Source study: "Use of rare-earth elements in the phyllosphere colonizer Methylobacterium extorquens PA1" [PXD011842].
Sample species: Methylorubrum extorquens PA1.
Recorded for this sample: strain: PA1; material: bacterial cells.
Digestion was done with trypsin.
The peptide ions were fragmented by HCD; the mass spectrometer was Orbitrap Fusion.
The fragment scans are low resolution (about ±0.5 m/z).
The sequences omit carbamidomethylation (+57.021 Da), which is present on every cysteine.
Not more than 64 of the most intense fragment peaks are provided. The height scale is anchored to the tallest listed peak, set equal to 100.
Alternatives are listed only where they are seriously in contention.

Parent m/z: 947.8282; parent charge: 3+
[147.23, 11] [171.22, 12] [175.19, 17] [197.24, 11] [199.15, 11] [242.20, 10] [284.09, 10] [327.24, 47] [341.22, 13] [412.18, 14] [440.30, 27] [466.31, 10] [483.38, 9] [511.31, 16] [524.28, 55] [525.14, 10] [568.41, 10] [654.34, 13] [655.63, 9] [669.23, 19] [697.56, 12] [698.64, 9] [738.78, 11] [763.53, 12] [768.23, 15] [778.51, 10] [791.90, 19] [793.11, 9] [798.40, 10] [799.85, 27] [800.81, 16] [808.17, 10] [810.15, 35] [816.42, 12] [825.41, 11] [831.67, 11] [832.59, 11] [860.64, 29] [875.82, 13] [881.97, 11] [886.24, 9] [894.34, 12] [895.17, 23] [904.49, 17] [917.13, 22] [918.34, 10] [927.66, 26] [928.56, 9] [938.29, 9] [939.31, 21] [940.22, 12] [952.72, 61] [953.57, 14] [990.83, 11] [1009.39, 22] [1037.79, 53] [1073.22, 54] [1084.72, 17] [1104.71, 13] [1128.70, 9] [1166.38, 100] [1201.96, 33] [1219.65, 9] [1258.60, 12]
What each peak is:
a2	171.22
y1	175.19
b2	199.15
b3	327.24
b4	440.30
a5	483.38
b5	511.31
y4	524.28
y4 iso1	525.14
b6	568.41
y12²⁺ or b7	697.56
y15²⁺	810.15
b9	825.41
y16²⁺	860.64
y17²⁺	917.13
y18²⁺	952.72
y20²⁺	1037.79
y21²⁺	1073.22
b12-H2O	1104.71
y22-H2O²⁺	1128.70
y23²⁺	1166.38
y24²⁺	1201.96
y25²⁺	1258.60
Potential peptides:
1. VVQLAGEAGIALTPAGATHPYGKDPHDR: 0.99
Modified residues: none; Calculated monoisotopic mass: 2840.4569 Da; Precursor error: +2.1 ppm; Intensity explained: 54%; Bonds covered: 14 of 27; Precursor neutral mass: 2840.463 Da; Residues the ladder does not order: P14-D24, P25-D27